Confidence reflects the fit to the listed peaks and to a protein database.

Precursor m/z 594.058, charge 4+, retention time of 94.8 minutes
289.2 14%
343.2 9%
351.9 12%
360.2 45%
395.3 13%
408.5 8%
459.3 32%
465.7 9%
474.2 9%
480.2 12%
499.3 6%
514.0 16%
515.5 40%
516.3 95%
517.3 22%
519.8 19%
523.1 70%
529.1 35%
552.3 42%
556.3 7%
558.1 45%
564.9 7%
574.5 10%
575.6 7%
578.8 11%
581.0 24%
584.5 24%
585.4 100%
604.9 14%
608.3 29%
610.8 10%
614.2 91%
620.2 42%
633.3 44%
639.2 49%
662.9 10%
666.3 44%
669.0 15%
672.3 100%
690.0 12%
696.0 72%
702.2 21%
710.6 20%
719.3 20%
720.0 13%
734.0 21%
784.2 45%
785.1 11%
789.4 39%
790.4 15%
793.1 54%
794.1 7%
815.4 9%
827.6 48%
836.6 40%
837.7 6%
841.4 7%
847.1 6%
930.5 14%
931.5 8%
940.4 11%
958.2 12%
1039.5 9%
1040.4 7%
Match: RLTGKHETADINTFSWGVANR [99%]
Formula: C103H161N33O32
Monoisotopic mass: 2372.1985 Da
Matched intensity: 52%
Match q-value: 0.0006
Ion assignments:
- 289.2: y2
- 360.2: y3
- 459.3: y4
- 516.3: y5
- 351.9: y6 2+
- 789.4: y7
- 395.3: y7 2+
- 633.3: y11 2+
- 556.3: b5
- 408.5: b11 3+
- 669.0: b12 2+
- 719.3: b13 2+
- 480.2: b13 3+
- 793.1: b14 2+
- 529.1: b14 3+
- 836.6: b15 2+
- 558.1: b15 3+
- 620.2: b16 3+
- 958.2: b17 2+
- 639.2: b17 3+
- 672.3: b18 3+
- 696.0: b19 3+
- 499.3: y5-NH3
- 710.6: b13-H2O 2+
- 343.2: a3 or y3-NH3
- 702.2: y6 or y19 3+
- 517.3: y5 iso1
- 790.4: y7 iso1

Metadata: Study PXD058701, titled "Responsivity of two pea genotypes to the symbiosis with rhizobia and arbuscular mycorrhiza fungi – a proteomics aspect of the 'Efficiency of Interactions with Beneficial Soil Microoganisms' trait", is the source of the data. Sample from Lathyrus oleraceus. Sample conditions: strain: k-3358 (low responsive); material: root; treatment: Rhizobium leguminosarum bv. viciae RCAM 1026 + arbuscular mycorrhizal fungi; time: 4 weeks growth; medium: non-sterile soil. The proteins were cleaved with trypsin. The peptide ions were fragmented by CID; the mass spectrometer was LTQ Orbitrap. Fragment tolerance: 0.5 m/z.